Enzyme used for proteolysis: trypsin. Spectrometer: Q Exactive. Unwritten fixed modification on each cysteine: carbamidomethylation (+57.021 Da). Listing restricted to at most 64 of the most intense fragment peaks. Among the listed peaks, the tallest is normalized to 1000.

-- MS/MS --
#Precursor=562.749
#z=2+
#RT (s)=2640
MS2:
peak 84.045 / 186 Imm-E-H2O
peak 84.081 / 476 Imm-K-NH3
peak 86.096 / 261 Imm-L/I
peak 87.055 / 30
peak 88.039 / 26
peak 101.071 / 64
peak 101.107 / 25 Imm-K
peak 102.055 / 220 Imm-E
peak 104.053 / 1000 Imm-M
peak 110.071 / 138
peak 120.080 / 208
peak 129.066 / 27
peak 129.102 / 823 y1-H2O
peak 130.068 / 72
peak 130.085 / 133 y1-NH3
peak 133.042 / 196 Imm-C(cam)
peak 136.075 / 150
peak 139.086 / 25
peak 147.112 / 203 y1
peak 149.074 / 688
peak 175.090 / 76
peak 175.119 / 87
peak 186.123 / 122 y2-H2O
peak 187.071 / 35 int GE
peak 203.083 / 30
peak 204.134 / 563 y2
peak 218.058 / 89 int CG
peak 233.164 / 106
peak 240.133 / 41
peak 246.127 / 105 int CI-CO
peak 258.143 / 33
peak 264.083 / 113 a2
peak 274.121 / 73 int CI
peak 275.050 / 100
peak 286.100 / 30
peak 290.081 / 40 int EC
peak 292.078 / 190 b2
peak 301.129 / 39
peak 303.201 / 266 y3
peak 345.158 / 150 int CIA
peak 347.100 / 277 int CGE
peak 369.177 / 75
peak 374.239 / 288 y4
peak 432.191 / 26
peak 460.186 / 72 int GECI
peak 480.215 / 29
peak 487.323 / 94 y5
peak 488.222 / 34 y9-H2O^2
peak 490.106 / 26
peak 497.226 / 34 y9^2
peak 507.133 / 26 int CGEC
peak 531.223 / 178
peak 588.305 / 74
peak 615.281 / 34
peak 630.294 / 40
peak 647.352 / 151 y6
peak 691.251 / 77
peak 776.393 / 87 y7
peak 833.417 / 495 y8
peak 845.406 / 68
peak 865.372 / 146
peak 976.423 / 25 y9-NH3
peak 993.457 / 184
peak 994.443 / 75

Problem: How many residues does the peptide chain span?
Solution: Its length is 10 residues.

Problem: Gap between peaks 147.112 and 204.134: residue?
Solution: The distance between the peaks is 57.022, which fits the residue mass of glycine (G), 57.021.

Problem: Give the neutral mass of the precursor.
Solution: By the relation M = (m/z − 1.00728) × 2, M is 1123.483 Da.

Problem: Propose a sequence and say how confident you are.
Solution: MCGECIAVGK
Certainty: 0.99

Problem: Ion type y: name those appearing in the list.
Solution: y1, y2, y3, y4, y5, y6, y7, y8 and y9.

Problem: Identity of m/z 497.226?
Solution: It is y9^2 at m/z 497.226: the last 9 residues (CGECIAVGK), charge 2+.

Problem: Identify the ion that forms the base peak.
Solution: m/z 104.053: Imm-M, the immonium ion of methionine.